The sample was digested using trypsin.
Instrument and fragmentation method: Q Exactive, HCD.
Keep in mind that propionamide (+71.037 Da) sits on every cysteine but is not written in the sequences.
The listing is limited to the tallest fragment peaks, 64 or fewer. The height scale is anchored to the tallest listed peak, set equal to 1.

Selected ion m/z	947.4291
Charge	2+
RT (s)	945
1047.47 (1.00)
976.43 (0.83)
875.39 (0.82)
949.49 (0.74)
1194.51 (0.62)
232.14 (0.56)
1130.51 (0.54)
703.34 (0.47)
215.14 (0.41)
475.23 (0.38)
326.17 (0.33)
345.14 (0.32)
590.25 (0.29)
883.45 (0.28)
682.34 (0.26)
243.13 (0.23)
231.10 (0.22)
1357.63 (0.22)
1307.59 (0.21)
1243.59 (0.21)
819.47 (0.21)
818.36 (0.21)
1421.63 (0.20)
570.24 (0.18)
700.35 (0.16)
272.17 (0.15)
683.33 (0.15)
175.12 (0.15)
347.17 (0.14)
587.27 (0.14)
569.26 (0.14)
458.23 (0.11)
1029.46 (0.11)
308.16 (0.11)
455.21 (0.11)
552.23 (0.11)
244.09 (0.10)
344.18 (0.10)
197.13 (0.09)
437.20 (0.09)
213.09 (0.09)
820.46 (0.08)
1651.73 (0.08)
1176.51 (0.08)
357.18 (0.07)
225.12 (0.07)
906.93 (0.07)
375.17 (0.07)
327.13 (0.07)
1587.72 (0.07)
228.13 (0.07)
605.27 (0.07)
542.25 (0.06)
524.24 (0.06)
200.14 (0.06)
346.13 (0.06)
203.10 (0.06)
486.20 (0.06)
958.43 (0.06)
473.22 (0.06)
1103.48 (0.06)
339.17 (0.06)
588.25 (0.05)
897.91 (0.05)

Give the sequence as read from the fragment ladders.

For the precursor at m/z 947.4291 in charge state 2+, the neutral mass is 1892.844 Da.

y series from the C-terminal end, starting value H2O + H+ (19.018):
y1 175.12: +156.10 = R
y2 232.14: +57.02 = G
y3 347.17: +115.03 = D
y4 475.23: +128.06 = Q
y5 590.25: +115.02 = D
y6 703.34: +113.09 = L/I
y7 818.36: +115.02 = D
y8 875.39: +57.03 = G
y9 976.43: +101.04 = T
y10 1047.47: +71.04 = A
y11 1194.51: +147.04 = M(+15.99)
y12 1307.59: +113.08 = L/I
y13 1421.63: +114.04 = N
y15 1651.73: +230.10 = a gap that could be E + T, or M + V
Remainder from the last y ion to MH+: 242.12 = a gap that could be E + L/I, or K + N, or N + Q

Starting from a proton (1.007), the b series reads from the N-terminus:
b2 243.13: +242.12 = a gap that could be E + L/I, or K + N
b3 344.18: +101.05 = T
b4 473.22: +129.04 = E
b5 587.27: +114.05 = N
b6 700.35: +113.08 = L/I

Putting the steps together: [242.12 Da]TENLM[+15.9949]ATGDLDQDGR. This is not a full sequence. L = Leu or Ile.

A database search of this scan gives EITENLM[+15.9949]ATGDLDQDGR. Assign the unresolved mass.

EI accounts for the 242.12 gap (calc. 242.127).
Total: 1892.842 Da calculated, 1892.844 Da from the precursor.

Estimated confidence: 0.99
Peak assignments: {"175.12": "y1+", "232.14": "y2+", "347.17": "y3+", "475.23": "y4+", "590.25": "y5+", "703.34": "y6+", "818.36": "y7+", "875.39": "y8+", "976.43": "y9+", "1047.47": "y10+", "524.24": "y10++", "1194.51": "y11+", "1307.59": "y12+", "1421.63": "y13+", "1651.73": "y15+", "243.13": "b2+", "344.18": "b3+", "473.22": "b4+", "587.27": "b5+", "700.35": "b6+", "958.43": "y9-H2O+", "1029.46": "y10-H2O+", "1130.51": "y11-CH4SO+", "1176.51": "y11-H2O+", "1243.59": "y12-CH4SO+", "1357.63": "y13-CH4SO+", "1587.72": "y15-CH4SO+", "225.12": "b2-H2O+", "326.17": "b3-H2O+", "455.21": "b4-H2O+", "569.26": "b5-H2O+", "570.24": "b5-NH3+", "682.34": "b6-H2O+", "215.14": "a2+", "200.14": "internal-NL-CO", "203.10": "internal-TE-CO", "213.09": "internal-TE-H2O", "228.13": "internal-NL", "231.10": "internal-TE", "244.09": "internal-EN", "327.13": "internal-TEN-H2O", "339.17": "internal-ENL-H2O", "345.14": "internal-TEN", "357.18": "internal-ENL", "375.17": "internal-NLM[+15.9949]", "458.23": "internal-ITEN"}